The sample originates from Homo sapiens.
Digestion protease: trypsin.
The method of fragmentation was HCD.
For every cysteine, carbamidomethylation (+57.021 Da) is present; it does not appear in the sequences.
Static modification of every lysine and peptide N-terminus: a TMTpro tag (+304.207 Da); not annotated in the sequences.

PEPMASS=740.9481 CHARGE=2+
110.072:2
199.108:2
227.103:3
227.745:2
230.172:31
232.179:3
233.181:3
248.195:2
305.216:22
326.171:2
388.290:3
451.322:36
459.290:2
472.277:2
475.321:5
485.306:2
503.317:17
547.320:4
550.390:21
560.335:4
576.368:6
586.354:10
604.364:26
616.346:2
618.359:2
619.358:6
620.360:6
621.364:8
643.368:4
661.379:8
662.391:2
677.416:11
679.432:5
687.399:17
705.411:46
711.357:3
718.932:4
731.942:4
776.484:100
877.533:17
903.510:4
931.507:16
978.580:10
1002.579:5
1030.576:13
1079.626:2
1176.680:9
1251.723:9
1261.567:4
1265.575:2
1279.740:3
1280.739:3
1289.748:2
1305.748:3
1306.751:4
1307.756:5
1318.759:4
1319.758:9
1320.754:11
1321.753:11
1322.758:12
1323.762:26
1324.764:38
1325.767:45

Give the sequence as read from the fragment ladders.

At charge 2+, a precursor m/z of 740.9481 gives a neutral mass of 1479.882 Da.

Beginning at water plus a proton (19.018), read the y ions from the C-terminus:
y1 451.322: +432.304 = K(+304.21)
y2 550.390: +99.068 = V
y3 679.432: +129.042 = E
y4 776.484: +97.052 = P
y5 877.533: +101.049 = T
y6 978.580: +101.047 = T
y7 1079.626: +101.046 = T
MH+ - last y ion: 401.26 = P with the terminal +304.21

b ions: N-terminus first, starting mass one proton (1.007):
b2 503.317: +502.310 = a gap that may be P + T, after taking off the terminal +304.21 (this step gives no order)
b3 604.364: +101.047 = T
b4 705.411: +101.047 = T
b6 931.507: +226.096 = a gap that may be E + P (this step gives no order)
b7 1030.576: +99.069 = V
Interval from the last b ion to the full peptide (MH+ less H2O): 432.30 = K(+304.21)

The peptide matched here is PTTTPEVK; its mass is calculated as 1479.879 Da.

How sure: firm
Annotated peaks: 776.48 y4; 705.41 b4; 451.32 y1; 604.36 b3; 305.22 cleaved tag; 550.39 y2; 503.32 b2; 687.40 b4-H2O; 877.53 y5; 931.51 b6; 1030.58 b7; 677.42 a4; 586.35 b3-H2O; 978.58 y6; 576.37 a3; 475.32 a2; 679.43 y3; 1002.58 a7; 903.51 a6; 731.94 p-H2O++; 227.10 int. PE; 1079.63 y7; 485.31 b2-H2O; 326.17 int. PEV; 199.11 int. TP